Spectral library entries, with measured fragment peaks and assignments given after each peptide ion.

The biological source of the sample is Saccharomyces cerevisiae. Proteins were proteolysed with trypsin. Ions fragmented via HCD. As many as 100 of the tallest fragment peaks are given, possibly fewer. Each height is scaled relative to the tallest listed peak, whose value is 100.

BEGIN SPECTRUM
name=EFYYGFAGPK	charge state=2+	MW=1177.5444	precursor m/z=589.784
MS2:
m/z = 100.27, int = 2; m/z = 101.07, int = 4, assignment = internal AG-CO;
m/z = 102.06, int = 5, assignment = a1; m/z = 110.07, int = 6;
m/z = 112.08, int = 4; m/z = 120.07, int = 2;
m/z = 120.08, int = 45, assignment = F immonium; m/z = 127.09, int = 2, assignment = internal GP-CO;
m/z = 129.07, int = 3, assignment = internal AG; m/z = 129.10, int = 17, assignment = y1-H2O;
m/z = 130.09, int = 35, assignment = y1-NH3; m/z = 136.08, int = 100, assignment = Y immonium;
m/z = 136.09, int = 3; m/z = 147.11, int = 19, assignment = y1;
m/z = 155.08, int = 5, assignment = internal GP; m/z = 157.10, int = 19;
m/z = 157.13, int = 2; m/z = 159.08, int = 3;
m/z = 159.09, int = 2; m/z = 167.08, int = 5;
m/z = 171.11, int = 2; m/z = 173.13, int = 4;
m/z = 175.11, int = 20; m/z = 177.10, int = 2;
m/z = 185.09, int = 21; m/z = 185.17, int = 3;
m/z = 186.09, int = 3; m/z = 199.18, int = 3;
m/z = 201.13, int = 5; m/z = 203.10, int = 12;
m/z = 207.11, int = 6; m/z = 213.16, int = 3;
m/z = 216.10, int = 2; m/z = 226.12, int = 2, assignment = internal AGP;
m/z = 226.16, int = 4, assignment = y2-H2O; m/z = 229.12, int = 3;
m/z = 231.11, int = 14; m/z = 235.11, int = 3;
m/z = 244.17, int = 9, assignment = y2; m/z = 246.18, int = 17;
m/z = 249.13, int = 29, assignment = a2; m/z = 249.16, int = 3;
m/z = 259.11, int = 4, assignment = b2-H2O; m/z = 262.14, int = 2;
m/z = 270.18, int = 2; m/z = 277.12, int = 8, assignment = b2;
m/z = 279.14, int = 5; m/z = 280.17, int = 8;
m/z = 283.15, int = 3; m/z = 298.18, int = 9;
m/z = 299.14, int = 7; m/z = 301.19, int = 15, assignment = y3;
m/z = 311.17, int = 2; m/z = 334.14, int = 5;
m/z = 361.21, int = 5; m/z = 365.22, int = 2;
m/z = 369.25, int = 3; m/z = 371.24, int = 3;
m/z = 372.23, int = 10, assignment = y4; m/z = 384.16, int = 2, assignment = internal YYG;
m/z = 397.24, int = 4; m/z = 433.21, int = 6;
m/z = 450.27, int = 2; m/z = 468.29, int = 3;
m/z = 473.27, int = 2; m/z = 484.33, int = 4;
m/z = 488.28, int = 11; m/z = 508.28, int = 7;
m/z = 519.30, int = 7, assignment = y5; m/z = 532.29, int = 3;
m/z = 541.27, int = 2; m/z = 562.30, int = 2;
m/z = 566.28, int = 4; m/z = 567.28, int = 4;
m/z = 576.32, int = 42, assignment = y6; m/z = 579.32, int = 17;
m/z = 597.41, int = 2; m/z = 615.34, int = 2;
m/z = 633.32, int = 3; m/z = 641.30, int = 4;
m/z = 654.44, int = 2; m/z = 675.36, int = 2;
m/z = 678.39, int = 25; m/z = 708.33, int = 2;
m/z = 710.33, int = 2; m/z = 730.38, int = 8;
m/z = 739.38, int = 31, assignment = y7; m/z = 752.37, int = 2;
m/z = 765.42, int = 2; m/z = 769.46, int = 5;
m/z = 791.47, int = 13; m/z = 826.35, int = 4;
m/z = 878.51, int = 24; m/z = 889.48, int = 3;
m/z = 898.50, int = 2; m/z = 902.45, int = 21, assignment = y8;
m/z = 975.56, int = 18; m/z = 1026.59, int = 2;
m/z = 1030.43, int = 5; m/z = 1110.49, int = 2
END SPECTRUM
Est. probability: 99%

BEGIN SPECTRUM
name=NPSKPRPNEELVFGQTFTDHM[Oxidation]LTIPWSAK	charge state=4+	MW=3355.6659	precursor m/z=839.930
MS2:
m/z = 101.07, int = 7, assignment = Q immonium; m/z = 102.06, int = 7, assignment = E immonium;
m/z = 110.07, int = 17, assignment = H immonium; m/z = 110.23, int = 6;
m/z = 120.08, int = 33, assignment = F immonium; m/z = 129.10, int = 33, assignment = y1-H2O;
m/z = 130.07, int = 14; m/z = 130.09, int = 12, assignment = y1-NH3;
m/z = 133.96, int = 6; m/z = 136.08, int = 19;
m/z = 147.11, int = 26, assignment = y1; m/z = 151.37, int = 5;
m/z = 159.09, int = 10, assignment = W immonium; m/z = 169.06, int = 7;
m/z = 175.12, int = 6; m/z = 179.32, int = 5;
m/z = 184.11, int = 12, assignment = a2; m/z = 185.17, int = 15;
m/z = 186.09, int = 32; m/z = 195.08, int = 9, assignment = b2-NH3;
m/z = 212.10, int = 21, assignment = b2; m/z = 213.16, int = 9;
m/z = 218.15, int = 18, assignment = y2; m/z = 221.13, int = 6;
m/z = 237.12, int = 10, assignment = y4-H2O²⁺; m/z = 261.16, int = 10;
m/z = 269.13, int = 18, assignment = internal GQT-H2O; m/z = 282.11, int = 8, assignment = b3-NH3;
m/z = 287.14, int = 22, assignment = internal GQT; m/z = 299.14, int = 10, assignment = b3;
m/z = 305.18, int = 23, assignment = y3; m/z = 351.17, int = 7;
m/z = 353.16, int = 7; m/z = 374.17, int = 6;
m/z = 424.20, int = 7; m/z = 432.19, int = 7;
m/z = 491.26, int = 6, assignment = y4; m/z = 518.27, int = 6;
m/z = 519.22, int = 8; m/z = 566.78, int = 14, assignment = b10-NH3²⁺;
m/z = 570.31, int = 9, assignment = y5-H2O; m/z = 572.33, int = 24;
m/z = 574.81, int = 11; m/z = 575.30, int = 13, assignment = b10²⁺;
m/z = 588.32, int = 86, assignment = y5; m/z = 600.31, int = 9, assignment = y10²⁺;
m/z = 609.32, int = 6; m/z = 615.85, int = 12;
m/z = 623.32, int = 10, assignment = b11-NH3²⁺; m/z = 624.34, int = 12;
m/z = 631.83, int = 17, assignment = b11²⁺; m/z = 676.86, int = 12;
m/z = 681.37, int = 12, assignment = b12²⁺; m/z = 723.35, int = 8, assignment = internal PRPNEE;
m/z = 724.40, int = 8; m/z = 725.39, int = 10;
m/z = 734.42, int = 33; m/z = 802.45, int = 9, assignment = y7;
m/z = 807.16, int = 8; m/z = 814.74, int = 7, assignment = b21³⁺;
m/z = 815.42, int = 8; m/z = 817.89, int = 8;
m/z = 822.38, int = 13; m/z = 824.18, int = 8;
m/z = 824.44, int = 12; m/z = 831.93, int = 12;
m/z = 836.17, int = 10; m/z = 836.43, int = 8;
m/z = 847.50, int = 18; m/z = 880.44, int = 14;
m/z = 892.96, int = 9, assignment = y16-CH4SO²⁺; m/z = 915.55, int = 9, assignment = y8;
m/z = 924.96, int = 17, assignment = y16²⁺; m/z = 933.45, int = 8;
m/z = 935.47, int = 8; m/z = 956.17, int = 7;
m/z = 956.49, int = 20; m/z = 956.84, int = 18;
m/z = 957.48, int = 9; m/z = 966.50, int = 12;
m/z = 966.99, int = 21; m/z = 971.80, int = 8;
m/z = 977.50, int = 13, assignment = y25³⁺; m/z = 977.83, int = 39, assignment = y25³⁺ isotope;
m/z = 990.00, int = 9, assignment = y17-NH3²⁺; m/z = 998.49, int = 14, assignment = y17²⁺;
m/z = 998.99, int = 19, assignment = y17²⁺ isotope; m/z = 999.52, int = 19;
m/z = 1020.53, int = 8, assignment = b9; m/z = 1027.90, int = 7;
m/z = 1028.20, int = 8; m/z = 1049.53, int = 17;
m/z = 1049.85, int = 7; m/z = 1143.66, int = 100;
m/z = 1153.07, int = 10; m/z = 1154.05, int = 11;
m/z = 1230.69, int = 45; m/z = 1231.70, int = 17;
m/z = 1321.17, int = 11; m/z = 1393.77, int = 11
END SPECTRUM
Est. probability: 99%